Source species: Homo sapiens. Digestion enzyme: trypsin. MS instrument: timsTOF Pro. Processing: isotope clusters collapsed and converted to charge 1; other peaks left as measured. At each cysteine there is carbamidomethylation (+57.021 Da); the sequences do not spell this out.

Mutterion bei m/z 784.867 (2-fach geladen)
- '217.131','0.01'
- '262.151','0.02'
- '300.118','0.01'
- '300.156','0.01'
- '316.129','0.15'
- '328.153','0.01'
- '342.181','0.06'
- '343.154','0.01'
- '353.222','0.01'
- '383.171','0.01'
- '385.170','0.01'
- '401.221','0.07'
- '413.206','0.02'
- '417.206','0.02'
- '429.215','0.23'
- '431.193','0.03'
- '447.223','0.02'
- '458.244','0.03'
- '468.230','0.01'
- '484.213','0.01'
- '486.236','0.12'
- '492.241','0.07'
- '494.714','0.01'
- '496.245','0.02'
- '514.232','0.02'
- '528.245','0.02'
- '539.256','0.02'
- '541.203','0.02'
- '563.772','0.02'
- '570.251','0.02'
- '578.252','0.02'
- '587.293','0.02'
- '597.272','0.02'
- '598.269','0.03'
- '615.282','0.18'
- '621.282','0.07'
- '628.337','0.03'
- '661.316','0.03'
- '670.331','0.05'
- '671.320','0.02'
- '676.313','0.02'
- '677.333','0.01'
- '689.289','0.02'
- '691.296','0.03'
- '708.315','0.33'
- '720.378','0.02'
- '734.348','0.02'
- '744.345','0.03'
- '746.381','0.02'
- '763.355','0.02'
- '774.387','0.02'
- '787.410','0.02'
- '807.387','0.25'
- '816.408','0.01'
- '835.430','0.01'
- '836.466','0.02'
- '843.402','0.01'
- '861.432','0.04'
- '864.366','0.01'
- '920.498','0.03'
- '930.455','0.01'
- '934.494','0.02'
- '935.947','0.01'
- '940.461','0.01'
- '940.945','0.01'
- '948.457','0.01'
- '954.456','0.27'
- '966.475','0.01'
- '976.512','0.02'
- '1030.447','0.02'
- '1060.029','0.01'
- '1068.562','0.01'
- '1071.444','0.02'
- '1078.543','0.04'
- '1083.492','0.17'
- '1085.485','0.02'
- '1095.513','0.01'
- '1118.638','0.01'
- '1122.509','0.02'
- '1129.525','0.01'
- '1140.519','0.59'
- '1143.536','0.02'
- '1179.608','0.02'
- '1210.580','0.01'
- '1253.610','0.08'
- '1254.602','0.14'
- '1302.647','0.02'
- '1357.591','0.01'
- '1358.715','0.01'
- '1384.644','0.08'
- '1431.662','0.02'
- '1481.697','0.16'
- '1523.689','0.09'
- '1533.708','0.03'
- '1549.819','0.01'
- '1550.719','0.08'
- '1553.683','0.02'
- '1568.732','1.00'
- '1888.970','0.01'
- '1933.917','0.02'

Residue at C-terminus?
It is arginine (R).

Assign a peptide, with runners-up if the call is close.
#1 SPMLGEFVSETESR (99%)

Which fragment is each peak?
262.15 y2, 300.16 int. LGE, 316.13 b3, 401.22 a4, 429.22 b4, 431.19 int. MLGE, 447.22 int. LGEF, 458.24 a5, 468.23 b5-H2O, 486.24 b5, 492.24 y4, 597.27 b6-H2O, 615.28 b6, 621.28 y5, 691.30 y6-NH3, 708.32 y6, 744.35 b7-H2O, 807.39 y7, 843.40 b8-H2O, 861.43 b8, 930.46 b9-H2O, 948.46 b9, 954.46 y8, 1083.49 y9, 1122.51 y10-H2O, 1140.52 y10, 1253.61 y11, 1384.64 y12, 1481.70 y13, 1568.73 precursor

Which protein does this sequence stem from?
Fibrinogen alpha chain (FGA, P02671), residues 534 to 547.